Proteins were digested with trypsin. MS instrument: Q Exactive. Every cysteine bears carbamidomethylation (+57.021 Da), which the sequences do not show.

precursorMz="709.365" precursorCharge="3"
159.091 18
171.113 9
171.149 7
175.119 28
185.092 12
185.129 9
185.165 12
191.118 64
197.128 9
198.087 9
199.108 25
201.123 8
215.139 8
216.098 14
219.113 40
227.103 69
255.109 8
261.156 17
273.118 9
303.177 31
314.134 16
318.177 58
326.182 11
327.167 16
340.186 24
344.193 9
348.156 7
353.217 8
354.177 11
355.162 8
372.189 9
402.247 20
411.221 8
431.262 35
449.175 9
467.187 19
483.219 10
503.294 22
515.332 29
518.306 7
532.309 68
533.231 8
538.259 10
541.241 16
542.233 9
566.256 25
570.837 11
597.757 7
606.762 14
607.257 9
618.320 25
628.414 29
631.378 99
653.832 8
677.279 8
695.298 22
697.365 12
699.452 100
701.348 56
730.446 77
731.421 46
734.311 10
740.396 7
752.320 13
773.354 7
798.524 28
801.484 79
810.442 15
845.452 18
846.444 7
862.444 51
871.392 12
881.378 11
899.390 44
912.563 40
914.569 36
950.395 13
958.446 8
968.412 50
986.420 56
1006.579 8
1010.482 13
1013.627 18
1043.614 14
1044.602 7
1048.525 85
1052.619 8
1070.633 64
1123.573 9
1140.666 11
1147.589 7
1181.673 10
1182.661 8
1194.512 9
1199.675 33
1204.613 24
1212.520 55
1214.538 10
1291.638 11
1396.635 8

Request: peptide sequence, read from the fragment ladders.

The uncharged mass of the precursor at m/z 709.365 (3+) is 2125.073 Da.

Reading from the C-terminal end, the y series starts at water plus a proton (19.018):
y? 261.156: +242.138 = a gap (could be E + L/I, or K + N, in either order)
y? 318.177: +57.021 = G
y? 431.262: +113.085 = L/I
y? 532.309: +101.047 = T
y? 631.378: +99.069 = V
y? 730.446: +99.068 = V
y? 801.484: +71.038 = A
y? 914.569: +113.085 = L/I
y? 1043.614: +129.045 = E
y? 1140.666: +97.052 = P
End of the y ladder to MH+: 985.41 = residues not identified by this step

Series: b; read from: N-terminus; start: a proton (1.007):
b? 467.187: +466.180 = residues not identified by this step
b? 566.256: +99.069 = V
b? 695.298: +129.042 = E
b? 752.320: +57.022 = G
b? 899.390: +147.070 = F
b? 986.420: +87.030 = S
b? 1212.520: +226.100 = a gap (could be E + P, in either order)
b? 1396.635: +184.115 = a gap (could be A + L/I, in either order)

Reading, N- to C-terminus: <gap 466.180>VEGFSPELAVVTLG<gap 242.138> (unresolved stretches are given as masses). I and L are not distinguished.

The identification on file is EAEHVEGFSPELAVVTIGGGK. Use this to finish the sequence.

EAEH weighs 466.181, for the gap of 466.180.
GGK weighs 242.138, for the gap of 242.138.
Total: 2125.069 Da calculated, 2125.073 Da from the precursor.

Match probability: 99%
Interpreted peaks: 261.156 y_3; 314.134 internal-SPE; 318.177 y_4; 340.186 internal-PEL; 348.156 b_6^2; 411.221 internal-PELA; 431.262 y_5; 449.175 b_4-H2O; 467.187 b_4; 532.309 y_6; 533.231 b_10-H2O^2; 538.259 a_5; 566.256 b_5; 570.837 y_12^2; 597.757 b_11-H2O^2; 606.762 b_11^2; 631.378 y_7; 695.298 b_6; 730.446 y_8; 734.311 b_7-H2O; 752.320 b_7; 801.484 y_9; 871.392 a_8; 881.378 b_8-H2O; 899.390 b_8; 914.569 y_10; 968.412 b_9-H2O; 986.420 b_9; 1043.614 y_11; 1140.666 y_12; 1194.512 b_11-H2O; 1212.520 b_11; 1396.635 b_13